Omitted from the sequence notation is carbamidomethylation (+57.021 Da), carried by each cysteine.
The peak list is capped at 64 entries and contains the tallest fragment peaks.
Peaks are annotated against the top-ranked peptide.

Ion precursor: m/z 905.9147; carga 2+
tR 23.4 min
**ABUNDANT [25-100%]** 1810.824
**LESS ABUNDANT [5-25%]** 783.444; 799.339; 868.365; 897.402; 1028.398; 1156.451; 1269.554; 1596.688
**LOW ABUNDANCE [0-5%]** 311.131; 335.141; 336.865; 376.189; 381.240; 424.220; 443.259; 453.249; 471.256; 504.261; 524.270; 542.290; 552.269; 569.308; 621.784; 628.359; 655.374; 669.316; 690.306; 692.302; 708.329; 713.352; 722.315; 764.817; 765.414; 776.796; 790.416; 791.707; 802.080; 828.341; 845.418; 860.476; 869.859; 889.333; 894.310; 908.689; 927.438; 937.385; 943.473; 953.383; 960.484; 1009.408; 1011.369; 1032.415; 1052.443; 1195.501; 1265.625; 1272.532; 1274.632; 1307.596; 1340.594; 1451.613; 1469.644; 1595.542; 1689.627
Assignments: 376.189 [y3], 504.261 [y4], 708.329 [y6], 868.365 [y7], 1028.398 [y8], 1156.451 [y9], 1269.554 [y10], 1340.594 [y11], 1596.688 [y13], 471.256 [b4], 542.290 [b5], 655.374 [b6], 783.444 [b7], 943.473 [b8], 1307.596 [b11], 1011.369 [y8-NH3], 1451.613 [y12-NH3], 453.249 [b4-H2O], 524.270 [b5-H2O], 765.414 [b7-H2O], 443.259 [a4], 897.402 [parent-NH3^2], 1810.824 [parent]
Assignment: TIQQALQCCGFQNSR, secure
PTMs: only the fixed ones
Molecular formula: C73H119N25O25S2
Calculated mass: 1809.8250 Da
Precursor error: -5.6 ppm
Matched intensity: 69%
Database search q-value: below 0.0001
From protein: Tetraspanin Tsp3 (PDIGIT_LOCUS1056, A0A9W4U2K4)
Position in protein: 134-148
Taxon: Periconia digitata

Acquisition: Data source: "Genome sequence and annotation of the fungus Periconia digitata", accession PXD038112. Sample from Periconia digitata. Proteomic data were generated to support genome annotation of the fungus Periconia digitata, grown in several liquid media. Mycelium proteins were extracted sequentially with different buffers and analysed by LC-MS/MS. The sample: strain: Y3 (CNCM I-4278); material: mycelium. Digested with trypsin. These spectra were measured on timsTOF Pro.